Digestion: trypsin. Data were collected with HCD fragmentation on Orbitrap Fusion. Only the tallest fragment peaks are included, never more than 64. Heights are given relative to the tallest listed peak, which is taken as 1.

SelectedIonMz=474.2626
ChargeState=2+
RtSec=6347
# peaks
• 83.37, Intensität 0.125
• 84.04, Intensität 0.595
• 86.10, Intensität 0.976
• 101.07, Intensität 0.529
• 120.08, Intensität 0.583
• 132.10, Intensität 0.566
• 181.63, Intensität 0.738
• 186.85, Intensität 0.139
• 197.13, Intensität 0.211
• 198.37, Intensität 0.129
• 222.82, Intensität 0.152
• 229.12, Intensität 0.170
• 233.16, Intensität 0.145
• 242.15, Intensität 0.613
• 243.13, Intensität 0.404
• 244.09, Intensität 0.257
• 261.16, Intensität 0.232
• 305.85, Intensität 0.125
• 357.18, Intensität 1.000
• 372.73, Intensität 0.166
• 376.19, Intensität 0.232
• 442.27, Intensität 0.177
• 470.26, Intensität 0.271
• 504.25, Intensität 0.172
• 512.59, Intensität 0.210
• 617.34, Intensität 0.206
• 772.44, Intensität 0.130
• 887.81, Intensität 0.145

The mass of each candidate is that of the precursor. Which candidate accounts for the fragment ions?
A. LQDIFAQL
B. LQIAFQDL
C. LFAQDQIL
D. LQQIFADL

Pick A, LQDIFAQL. Matched b and y ions per candidate: 4 for A, 2 for B, 2 for C and 2 for D.

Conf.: 99%
Marked peaks: imm(Q-NH3) 84.04, imm(L/I) 86.10, imm(Q) 101.07, imm(F) 120.08, y1 132.10, DI internal 229.12, IF-CO internal 233.16, b2 242.15, y2-NH3 243.13, QD internal 244.09, IF internal 261.16, b3 357.18, DIF internal 376.19, a4 442.27, b4 470.26, QDIF internal 504.25